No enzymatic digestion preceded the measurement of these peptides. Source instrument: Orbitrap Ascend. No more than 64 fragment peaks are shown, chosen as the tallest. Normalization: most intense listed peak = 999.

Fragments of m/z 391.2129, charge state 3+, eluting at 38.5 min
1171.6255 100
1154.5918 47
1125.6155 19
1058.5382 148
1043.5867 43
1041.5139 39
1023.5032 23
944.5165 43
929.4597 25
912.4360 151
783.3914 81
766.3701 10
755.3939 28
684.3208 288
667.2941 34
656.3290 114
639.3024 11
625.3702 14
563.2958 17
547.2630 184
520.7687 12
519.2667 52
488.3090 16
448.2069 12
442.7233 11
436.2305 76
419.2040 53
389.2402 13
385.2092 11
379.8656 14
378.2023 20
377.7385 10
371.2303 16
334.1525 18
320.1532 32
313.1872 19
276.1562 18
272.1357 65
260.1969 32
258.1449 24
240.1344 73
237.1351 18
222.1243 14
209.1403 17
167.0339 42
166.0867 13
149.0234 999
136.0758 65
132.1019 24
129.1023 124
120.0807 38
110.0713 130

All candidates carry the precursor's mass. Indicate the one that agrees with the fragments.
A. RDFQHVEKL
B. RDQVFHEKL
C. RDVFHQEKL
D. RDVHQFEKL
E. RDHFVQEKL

(A)

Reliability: 99%
Assigned peaks: 684.32 (b5), 547.26 (b4), 912.44 (b7), 110.07 (imm H), 656.33 (a5), 1171.63 (precursor), 783.39 (b6), 272.14 (b2), 419.20 (b3), 519.27 (a4), 120.08 (imm F), 667.29 (b5-NH3), 260.20 (y2), 755.39 (a6), 132.10 (y1), 1023.50 (b8-NH3), 313.19 (y5²⁺), 334.15 (b5-NH3²⁺), 488.31 (y4), 371.23 (y3-H2O), 625.37 (y5), 389.24 (y3), 520.77 (b8²⁺), 448.21 (b7-NH3²⁺), 385.21 (precursor-H2O³⁺), 766.37 (b6-NH3)